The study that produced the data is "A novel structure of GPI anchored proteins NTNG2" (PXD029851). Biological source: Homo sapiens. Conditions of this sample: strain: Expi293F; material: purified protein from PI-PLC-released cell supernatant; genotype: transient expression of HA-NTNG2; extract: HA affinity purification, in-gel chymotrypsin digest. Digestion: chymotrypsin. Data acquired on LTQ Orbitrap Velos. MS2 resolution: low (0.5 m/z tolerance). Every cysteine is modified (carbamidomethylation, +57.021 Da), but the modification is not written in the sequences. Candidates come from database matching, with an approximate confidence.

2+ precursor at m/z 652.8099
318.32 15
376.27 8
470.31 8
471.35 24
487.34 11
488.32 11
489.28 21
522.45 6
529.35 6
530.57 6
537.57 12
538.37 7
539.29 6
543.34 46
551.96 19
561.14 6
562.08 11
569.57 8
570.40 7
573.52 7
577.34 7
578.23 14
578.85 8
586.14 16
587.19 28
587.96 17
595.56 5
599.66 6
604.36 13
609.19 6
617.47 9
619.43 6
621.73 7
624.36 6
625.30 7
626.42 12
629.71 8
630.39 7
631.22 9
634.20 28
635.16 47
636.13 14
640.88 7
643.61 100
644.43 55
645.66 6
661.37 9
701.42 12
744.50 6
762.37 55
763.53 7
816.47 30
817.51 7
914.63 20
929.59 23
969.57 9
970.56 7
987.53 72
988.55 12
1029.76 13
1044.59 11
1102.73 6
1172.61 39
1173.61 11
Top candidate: FGLPQTGDLDQN [99%]
Calculated mass: 1303.6044 Da | Mass error: +0.6 ppm | Backbone bonds with an ion: 8 of 11 | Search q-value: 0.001 | From protein: 72 kDa type IV collagenase (MMP2, P08253) | Peptide ends: one end was not made by the enzyme
Peak assignments:
376.27  y(3)
489.28  y(4)
604.36  y(5)
661.37  y(6)
762.37  y(7)
987.53  y(9)
318.32  b(3)
543.34  b(5)
701.42  b(7)
816.47  b(8)
929.59  b(9)
1044.59  b(10)
1172.61  b(11)
471.35  y(4)-H2O
744.50  y(7)-H2O
626.42  b(6)-H2O
643.61  precursor-H2O(2+)
763.53  y(7) 13C
817.51  b(8) 13C
988.55  y(9) 13C
1173.61  b(11) 13C